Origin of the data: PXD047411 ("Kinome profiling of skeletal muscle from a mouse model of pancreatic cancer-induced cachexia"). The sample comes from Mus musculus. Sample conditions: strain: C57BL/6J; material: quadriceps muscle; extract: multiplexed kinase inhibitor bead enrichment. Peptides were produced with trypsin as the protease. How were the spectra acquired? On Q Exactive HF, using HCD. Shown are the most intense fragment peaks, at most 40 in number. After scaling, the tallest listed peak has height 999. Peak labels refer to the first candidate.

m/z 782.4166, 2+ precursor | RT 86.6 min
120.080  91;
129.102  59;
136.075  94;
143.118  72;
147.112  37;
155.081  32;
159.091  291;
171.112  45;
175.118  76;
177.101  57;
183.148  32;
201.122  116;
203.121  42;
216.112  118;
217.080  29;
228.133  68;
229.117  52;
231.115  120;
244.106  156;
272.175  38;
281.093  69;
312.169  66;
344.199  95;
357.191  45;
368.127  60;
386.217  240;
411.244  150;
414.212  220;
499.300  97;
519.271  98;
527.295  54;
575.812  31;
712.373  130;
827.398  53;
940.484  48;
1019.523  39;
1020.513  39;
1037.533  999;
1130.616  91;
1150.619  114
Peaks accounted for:
y1 +R	175.118
y3 +HV	411.244
y6 +SVD	712.373
y7 +D	827.398
y8 +L	940.484
y9 +P	1037.533
y9++	519.271
y10 +I	1150.619
y10++	575.812
b2 +GI	171.112
b3 +G	228.133
b4 +W	414.212
b5 +I	527.295
y9-H2O	1019.523
y9-NH3	1020.513
a2	143.118
a4	386.217
a5	499.300
int(LD-CO)	201.122
int(GW-CO)	216.112
int(LD)	229.117
int(GW)	244.106
int(IGW)	357.191
imm(W)	159.091
Proposed sequence: GIGWIPLDSVDHVR, 99%
Modified residues: none; Molecular formula: C71H110N20O20; Calculated monoisotopic mass: 1562.8205 Da; Precursor mass error: -1.2 ppm; Bonds covered: 9 of 13; Taxon: Mus musculus; Measured neutral mass: 1562.819 Da